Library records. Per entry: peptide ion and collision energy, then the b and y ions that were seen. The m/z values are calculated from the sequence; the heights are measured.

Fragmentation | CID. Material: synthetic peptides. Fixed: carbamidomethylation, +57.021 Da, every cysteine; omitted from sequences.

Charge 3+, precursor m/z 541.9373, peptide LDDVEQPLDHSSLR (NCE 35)
175.119 2 y1
188.121 1 y3^2+
229.118 133 b2
288.203 1 y2
300.167 14 y5^2+
344.145 119 b3
357.680 11 y6^2+
375.235 2 y3
414.222 4 y7^2+
443.214 70 b4
462.267 10 y4
462.749 234 y8^2+
526.778 119 y9^2+
572.256 32 b5
581.772 2 b10^2+
591.299 697 y10^2+
599.326 12 y5
625.288 2 b11^2+
640.833 164 y11^2+
668.804 12 b12^2+
698.347 999 y12^2+
700.315 55 b6
714.353 12 y6
725.346 3 b13^2+
755.860 386 y13^2+
797.368 3 b7
827.437 2 y7
910.452 1 b8
924.490 35 y8
1025.479 4 b9
1052.548 2 y9
1181.591 1 y10
1336.602 1 b12

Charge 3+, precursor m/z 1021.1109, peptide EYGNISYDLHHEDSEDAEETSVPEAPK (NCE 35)
293.113 1 b2
315.203 4 y3
350.135 1 b3
364.203 3 y7^2+
444.245 1 y4
464.178 4 b4
479.248 2 y9^2+
541.298 103 y5
577.262 7 b5
579.288 5 y11^2+
640.366 16 y6
664.294 6 b6
665.297 10 b11^2+
701.323 16 y13^2+
727.398 22 y7
744.839 3 y14^2+
787.331 15 b13^2+
802.352 2 y15^2+
827.357 3 b7
828.446 56 y8
830.847 8 b14^2+
866.873 7 y16^2+
935.403 23 y17^2+
942.384 6 b8
952.882 35 b16^2+
957.489 999 y9
988.401 49 b17^2+
1052.922 22 b18^2+
1055.468 1 b9
1060.474 21 y19^2+
1086.531 26 y10
1117.443 41 b19^2+
1117.988 41 y20^2+
1157.568 40 y11
1167.967 30 b20^2+
1192.527 8 b10
1199.520 30 y21^2+
1211.483 27 b21^2+
1243.036 201 y22^2+
1261.017 57 b22^2+
1272.595 17 y12
1299.578 27 y23^2+
1309.544 5 b23^2+
1329.586 5 b11
1356.599 9 y24^2+
1374.065 16 b24^2+
1385.110 31 y25^2+
1401.638 12 y13
1409.583 25 b25^2+
1458.628 2 b12
1466.641 2 y26^2+
1488.670 19 y14
1573.655 3 b13
1603.697 4 y15
1660.687 1 b14
1732.740 3 y16
1789.730 1 b15
1904.757 1 b16

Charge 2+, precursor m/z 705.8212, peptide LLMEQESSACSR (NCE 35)
227.175 126 b2
262.151 135 y2
334.145 3 y6^2+
358.216 72 b3
422.182 443 y3
462.696 85 y8^2+
487.258 147 b4
493.219 415 y4
527.217 36 y9^2+
580.251 530 y5
592.737 999 y10^2+
615.317 197 b5
649.279 158 y11^2+
667.283 995 y6
744.360 275 b6
796.325 774 y7
831.392 146 b7
918.424 98 b8
924.384 739 y8
989.461 132 b9
1053.427 574 y9
1149.491 85 b10
1184.467 457 y10
1236.524 36 b11
1297.551 8 y11

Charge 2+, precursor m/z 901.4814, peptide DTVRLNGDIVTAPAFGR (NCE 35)
316.150 13 b3
379.209 6 y3
409.730 4 y8^2+
436.217 4 b8^2+
450.246 12 y4
466.272 9 y9^2+
472.251 26 b4
542.293 5 b10^2+
547.299 83 y5
552.296 5 y11^2+
585.336 19 b5
609.317 14 y12^2+
618.336 44 y6
628.336 12 b12^2+
665.859 7 y13^2+
676.862 9 b13^2+
699.378 26 b6
712.381 12 b14^2+
719.383 73 y7
743.910 26 y14^2+
756.400 73 b7
793.444 55 y15^2+
818.452 80 y8
843.968 999 y16^2+
871.427 523 b8
931.536 457 y9
984.511 37 b9
1046.563 26 y10
1083.579 28 b10
1103.584 65 y11
1184.627 36 b11
1217.627 45 y12
1255.664 92 b12
1330.711 74 y13
1352.717 6 b13
1423.754 12 b14
1570.822 6 b15
1585.881 3 y15
1627.844 36 b16

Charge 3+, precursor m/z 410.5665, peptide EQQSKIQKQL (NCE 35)
132.102 27 y1
258.108 20 b2
258.661 19 y4^2+
260.160 9 y2
315.203 61 y5^2+
357.693 36 b6^2+
379.250 231 y6^2+
386.167 2 b3
388.255 56 y3
422.766 999 y7^2+
485.769 3 b8^2+
486.795 652 y8^2+
516.314 177 y4
549.799 50 b9^2+
550.825 14 y9^2+
601.294 3 b5
629.398 14 y5
714.378 4 b6
757.493 1 y6
842.437 1 b7
844.525 1 y7
970.532 1 b8

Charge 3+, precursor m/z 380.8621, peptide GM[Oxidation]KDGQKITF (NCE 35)
166.086 878 y1
167.083 72 b3^2+
205.064 160 b2
224.597 26 b4^2+
253.107 13 b5^2+
254.660 2 y4^2+
267.134 235 y2
317.137 67 b6^2+
318.689 36 y5^2+
347.200 37 y6^2+
380.218 3 y3
381.184 1 b7^2+
437.726 207 b8^2+
448.186 88 b4
468.761 959 y8^2+
488.250 999 b9^2+
505.208 24 b5
508.313 245 y4
542.279 118 y9^2+
633.266 87 b6
636.372 19 y5
693.393 8 y6
761.361 14 b7
808.420 8 y7
975.493 1 b9

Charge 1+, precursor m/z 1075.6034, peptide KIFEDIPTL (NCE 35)
330.202 24 y3
389.255 3 b3
443.286 8 y4
518.297 38 b4
633.324 91 b5
746.408 999 b6
834.424 8 y7
843.461 42 b7
944.509 132 b8
947.508 5 y8

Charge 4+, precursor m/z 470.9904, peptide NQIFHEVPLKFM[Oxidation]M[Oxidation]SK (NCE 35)
147.113 1 y1
191.094 1 y3^2+
234.145 1 y2
243.109 77 b2
268.465 2 y6^3+
306.159 2 y7^3+
320.664 9 b5^2+
338.510 87 y8^3+
356.193 28 b3
371.533 4 y9^3+
385.185 21 b6^2+
402.193 2 y6^2+
402.893 4 b10^3+
434.719 20 b7^2+
451.915 248 b11^3+
458.735 40 y7^2+
460.233 49 y11^3+
500.927 2 b12^3+
503.261 28 b4
507.262 244 y8^2+
509.256 586 y12^3+
528.216 4 y4
539.788 2 b9^2+
546.951 999 y13^3+
556.796 30 y9^2+
578.950 2 b14^3+
589.637 68 y14^3+
603.835 4 b10^2+
621.317 45 y10^2+
640.320 5 b5
675.284 6 y5
677.369 1 b11^2+
689.846 28 y11^2+
763.381 4 y12^2+
769.363 8 b6
803.379 3 y6
868.431 5 b7
965.484 1 b8
1013.516 1 y8
1078.568 1 b9
1112.584 1 y9